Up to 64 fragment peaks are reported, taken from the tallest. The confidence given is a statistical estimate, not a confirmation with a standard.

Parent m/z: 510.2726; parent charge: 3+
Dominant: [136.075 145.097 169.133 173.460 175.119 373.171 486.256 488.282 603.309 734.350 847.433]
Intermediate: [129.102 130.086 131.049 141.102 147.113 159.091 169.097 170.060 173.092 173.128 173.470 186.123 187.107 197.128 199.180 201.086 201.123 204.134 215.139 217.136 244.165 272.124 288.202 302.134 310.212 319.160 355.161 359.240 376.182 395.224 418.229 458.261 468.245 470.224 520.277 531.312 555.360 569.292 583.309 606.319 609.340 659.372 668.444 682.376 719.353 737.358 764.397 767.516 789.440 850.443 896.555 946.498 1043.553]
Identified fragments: 175.12 [y1]; 288.20 [y2]; 359.24 [y3]; 488.28 [y4]; 603.31 [y5]; 734.35 [y6]; 847.43 [y7]; 946.50 [y8]; 1043.55 [y9]; 173.09 [b2]; 302.13 [b3]; 373.17 [b4]; 486.26 [b5]; 583.31 [b6]; 682.38 [b7]; 355.16 [b4-18]; 468.25 [b5-18]; 145.10 [a2]; 458.26 [a5]; 169.13 [int PV-28]; 197.13 [int PV]; 201.09 [int AE]; 272.12 [int AEA]; 310.21 [int IPV]
Shortlist:
#1 TAEAIPVLMDEAIR	almost certain
Formula: C66H113N17O22S; Monoisotopic mass: 1527.7967 Da; Intensity explained: 57%; Bonds covered: 12 of 13; Measured neutral mass: 1527.796 Da

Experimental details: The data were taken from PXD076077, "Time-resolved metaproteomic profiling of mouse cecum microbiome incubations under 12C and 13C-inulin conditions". The digestion used trypsin. Fragment spectra were generated by HCD and measured on Orbitrap Fusion.